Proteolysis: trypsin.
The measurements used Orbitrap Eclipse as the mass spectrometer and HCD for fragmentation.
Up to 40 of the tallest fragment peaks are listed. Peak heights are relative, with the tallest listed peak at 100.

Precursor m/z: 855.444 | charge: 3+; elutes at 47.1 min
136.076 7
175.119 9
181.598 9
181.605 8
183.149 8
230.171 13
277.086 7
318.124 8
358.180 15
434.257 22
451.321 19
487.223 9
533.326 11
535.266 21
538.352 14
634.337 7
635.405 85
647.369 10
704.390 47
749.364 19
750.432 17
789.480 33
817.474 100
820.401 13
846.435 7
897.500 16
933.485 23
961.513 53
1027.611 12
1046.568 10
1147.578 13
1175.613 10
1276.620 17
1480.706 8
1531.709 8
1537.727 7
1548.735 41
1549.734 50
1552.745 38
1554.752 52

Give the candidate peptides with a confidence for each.
1) (+304.21)-EVNGLPIM(+15.99)ESNYFDPSK(+304.21) (99%)

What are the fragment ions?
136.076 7 immonium Y
175.119 9 unknown
181.598 9 unknown
181.605 8 unknown
183.149 8 unknown
230.171 13 unknown
277.086 7 M(+15.99)E internal
318.124 8 unknown
358.180 15 PIM(+15.99) internal
434.257 22 b1
451.321 19 y1
487.223 9 PIM(+15.99)E internal
533.326 11 b2
535.266 21 unknown
538.352 14 y2
634.337 7 unknown
635.405 85 y3
647.369 10 b3
704.390 47 b4
749.364 19 unknown
750.432 17 y4
789.480 33 a5
817.474 100 b5
820.401 13 unknown
846.435 7 unknown
897.500 16 y5
933.485 23 unknown
961.513 53 unknown
1027.611 12 b7
1046.568 10 unknown
1147.578 13 unknown
1175.613 10 unknown
1276.620 17 unknown
1480.706 8 unknown
1531.709 8 unknown
1537.727 7 y10
1548.735 41 unknown
1549.734 50 unknown
1552.745 38 unknown
1554.752 52 unknown

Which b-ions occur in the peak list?
b1, b2, b3, b4, b5 and b7.

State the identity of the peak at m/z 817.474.
At m/z 817.474: b5, corresponding to the first 5 residues (EVNGL), charge 1+.

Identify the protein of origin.
NADH dehydrogenase [ubiquinone] 1 beta subcomplex subunit 11, mitochondrial (Ndufb11, O09111), residues 128 to 144.